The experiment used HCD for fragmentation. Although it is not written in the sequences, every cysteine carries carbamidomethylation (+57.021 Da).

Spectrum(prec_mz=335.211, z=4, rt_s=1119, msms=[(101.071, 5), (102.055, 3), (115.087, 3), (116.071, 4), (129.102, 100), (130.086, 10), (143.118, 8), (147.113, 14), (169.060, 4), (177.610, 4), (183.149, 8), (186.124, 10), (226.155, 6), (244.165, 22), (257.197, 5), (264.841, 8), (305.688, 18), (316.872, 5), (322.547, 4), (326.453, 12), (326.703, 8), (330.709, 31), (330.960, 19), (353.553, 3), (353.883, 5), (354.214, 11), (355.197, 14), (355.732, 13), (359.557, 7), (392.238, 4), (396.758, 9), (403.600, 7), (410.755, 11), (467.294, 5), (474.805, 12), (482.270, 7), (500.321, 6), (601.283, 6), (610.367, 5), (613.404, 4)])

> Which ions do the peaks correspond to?
101.071 immonium Q | 102.055 a1 | 129.102 y1-H2O | 130.086 y1-NH3 | 147.113 y1 | 169.060 b2-H2O | 186.124 internal-GK | 226.155 y2-H2O | 244.165 y2 | 257.197 internal-KK | 305.688 b6-H2O 2+ | 330.709 p-H2O 4+ | 330.960 p-H2O 4+ isotope | 354.214 b7-H2O 2+ | 355.197 y3-NH3 | 355.732 y6 2+ | 403.600 y11 3+ | 410.755 b8-H2O 2+ | 474.805 b9-H2O 2+ | 482.270 b5-H2O | 500.321 y4 | 610.367 b6-H2O | 613.404 y5

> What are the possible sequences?
EGGKKKPLKQPK [0.99]